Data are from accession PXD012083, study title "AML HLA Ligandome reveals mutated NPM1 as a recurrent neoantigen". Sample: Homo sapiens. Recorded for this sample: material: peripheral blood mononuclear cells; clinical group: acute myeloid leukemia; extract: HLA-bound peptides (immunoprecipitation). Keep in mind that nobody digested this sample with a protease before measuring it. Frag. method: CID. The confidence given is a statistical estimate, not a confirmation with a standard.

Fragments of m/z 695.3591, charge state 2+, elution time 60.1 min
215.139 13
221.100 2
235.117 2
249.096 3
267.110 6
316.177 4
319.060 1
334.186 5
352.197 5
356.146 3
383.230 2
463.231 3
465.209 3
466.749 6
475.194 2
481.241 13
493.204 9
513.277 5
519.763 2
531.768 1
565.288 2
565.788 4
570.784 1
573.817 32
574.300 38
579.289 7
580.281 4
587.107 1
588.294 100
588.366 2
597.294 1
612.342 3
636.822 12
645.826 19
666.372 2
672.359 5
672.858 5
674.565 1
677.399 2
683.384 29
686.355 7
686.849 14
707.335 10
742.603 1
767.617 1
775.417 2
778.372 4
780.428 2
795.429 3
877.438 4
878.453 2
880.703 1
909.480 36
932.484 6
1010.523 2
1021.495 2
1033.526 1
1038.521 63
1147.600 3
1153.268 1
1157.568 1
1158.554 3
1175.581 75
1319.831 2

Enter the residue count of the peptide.
12 residues long.

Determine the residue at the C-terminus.
Valine (V)

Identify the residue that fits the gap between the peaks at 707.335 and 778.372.
Peak-to-peak difference 71.037; matches alanine (A), residue mass 71.037.

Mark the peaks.
215.139 (y2+); 235.117 (internal-HP); 249.096 (internal-EH-H2O); 267.110 (internal-EH); 334.186 (y3-H2O+); 352.197 (y3+); 356.146 (internal-PEE); 463.231 (y4-H2O+); 481.241 (y4+); 493.204 (internal-PEEH); 513.277 (b4+); 519.763 (b9++); 573.817 (y10++); 579.289 (b10-H2O++); 588.294 (b10++); 612.342 (b5+); 636.822 (b11++); 683.384 (b6+); 686.355 (prec-H2O++); 686.849 (prec-NH3++); 707.335 (y6+); 778.372 (y7+); 780.428 (b7+); 877.438 (y8+); 909.480 (b8+); 1010.523 (a9+); 1021.495 (b9-NH3+); 1038.521 (b9+); 1157.568 (b10-H2O+); 1158.554 (b10-NH3+); 1175.581 (b10+)

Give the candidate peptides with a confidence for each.
* NELRVAPEEHPV (confidence 0.99)

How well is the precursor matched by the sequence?
Referenced to the computed m/z of 695.3597, the error is -0.8 ppm.

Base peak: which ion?
The ion observed at m/z 588.294 is b10++. It represents the first 10 residues (NELRVAPEEH), charge 2+.